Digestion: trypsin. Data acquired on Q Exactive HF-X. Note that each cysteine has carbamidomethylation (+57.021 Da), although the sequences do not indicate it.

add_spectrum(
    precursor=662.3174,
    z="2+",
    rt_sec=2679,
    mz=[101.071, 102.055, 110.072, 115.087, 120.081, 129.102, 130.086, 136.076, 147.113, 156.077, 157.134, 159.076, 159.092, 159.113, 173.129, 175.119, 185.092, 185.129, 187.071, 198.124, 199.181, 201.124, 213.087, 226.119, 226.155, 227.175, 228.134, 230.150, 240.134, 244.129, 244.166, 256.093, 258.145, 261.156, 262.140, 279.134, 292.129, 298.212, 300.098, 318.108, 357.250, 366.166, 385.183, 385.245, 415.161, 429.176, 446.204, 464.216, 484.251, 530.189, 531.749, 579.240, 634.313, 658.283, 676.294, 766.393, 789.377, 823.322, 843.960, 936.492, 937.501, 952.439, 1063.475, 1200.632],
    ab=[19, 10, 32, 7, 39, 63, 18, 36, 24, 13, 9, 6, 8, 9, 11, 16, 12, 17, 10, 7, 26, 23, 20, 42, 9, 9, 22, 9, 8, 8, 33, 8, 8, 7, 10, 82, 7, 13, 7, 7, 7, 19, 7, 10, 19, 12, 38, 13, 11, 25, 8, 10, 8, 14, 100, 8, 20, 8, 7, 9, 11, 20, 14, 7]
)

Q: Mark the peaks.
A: {"y5": 676.294, "y1-H2O": 129.102, "b3-H2O": 226.119, "y3-H2O": 446.204, "imm Y": 136.076, "int PDW(ox)D": 530.189, "y1": 147.113, "y6": 789.377, "y7": 952.439, "imm Q": 101.071, "int PDW(ox)": 415.161, "y1-NH3": 130.086, "y5-H2O": 658.283, "y8-NH3": 1063.475, "y3": 464.216, "y4": 579.240, "y2": 262.140, "imm W": 159.092, "y8-H2O++": 531.749, "b3": 244.129}

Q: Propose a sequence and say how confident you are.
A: GSVQYLPDW(ox)DK
Confidence in the match: 90%
Runners-up: nothing close

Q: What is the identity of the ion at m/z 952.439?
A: Peak at m/z 952.439, assigned y7: the last 7 residues (YLPDWDK), charge 1+.

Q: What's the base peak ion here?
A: The peak at m/z 676.294 comes from y5, that is, the last 5 residues (PDWDK), charge 1+.

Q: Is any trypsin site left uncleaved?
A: The peptide contains none.